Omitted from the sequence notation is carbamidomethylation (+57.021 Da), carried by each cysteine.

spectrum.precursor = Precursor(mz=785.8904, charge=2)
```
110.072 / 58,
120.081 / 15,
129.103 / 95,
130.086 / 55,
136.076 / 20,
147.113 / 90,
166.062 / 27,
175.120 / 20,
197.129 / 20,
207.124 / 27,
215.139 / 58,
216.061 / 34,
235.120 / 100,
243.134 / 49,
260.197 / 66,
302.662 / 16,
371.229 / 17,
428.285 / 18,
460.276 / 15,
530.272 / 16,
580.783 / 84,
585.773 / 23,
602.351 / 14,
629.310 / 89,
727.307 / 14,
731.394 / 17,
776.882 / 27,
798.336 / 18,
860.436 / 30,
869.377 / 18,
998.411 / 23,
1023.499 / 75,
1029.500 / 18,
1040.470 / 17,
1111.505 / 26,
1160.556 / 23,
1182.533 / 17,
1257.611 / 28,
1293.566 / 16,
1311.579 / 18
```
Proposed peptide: ELAPHYEEAAAELK
Chance of being right: 99%
Alternative assignments: none
Modifications: none | Formula: C70H107N17O24 | Calculated mass: 1569.7675 Da | Precursor mass error: -0.8 ppm | Explained intensity: 82% | Cleavages seen: 12 of 13 | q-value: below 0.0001 | Protein match: Protein disulfide-isomerase (EmuJ_001022300, A0A068YGS7) | Location: 286-299 | Organism: Echinococcus multilocularis | Order not shown by the fragments: E1-L2
Fragment ions: 147.113 [y1 +K]; 260.197 [y2 +L]; 460.276 [y4 +AE]; 602.351 [y6 +AA]; 731.394 [y7 +E]; 860.436 [y8 +E]; 1023.499 [y9 +Y]; 1160.556 [y10 +H]; 580.783 [y10^2]; 1257.611 [y11 +P]; 629.310 [y11^2]; 243.134 [b2 +EL]; 1040.470 [b9]; 1111.505 [b10 +A]; 1182.533 [b11 +A]; 1311.579 [b12 +E]; 129.103 [y1-H2O]; 130.086 [y1-NH3]; 371.229 [y3-H2O]; 530.272 [b5-H2O]; 1293.566 [b12-H2O]; 215.139 [a2]; 776.882 [prec-H2O^2]; 207.124 [internal PH-CO]; 235.120 [internal PH]; 727.307 [internal PHYEEA]; 110.072 [imm. H]; 136.076 [imm. Y]

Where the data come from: Sample from Echinococcus multilocularis. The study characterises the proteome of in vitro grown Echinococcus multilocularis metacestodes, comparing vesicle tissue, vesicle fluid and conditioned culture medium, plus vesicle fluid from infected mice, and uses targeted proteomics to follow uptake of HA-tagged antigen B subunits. Conditions of this sample: material: metacestode vesicle tissue; method: nanoLC C18, Q Exactive, data-dependent label-free. Digestion protease: trypsin. The fragments were produced by HCD.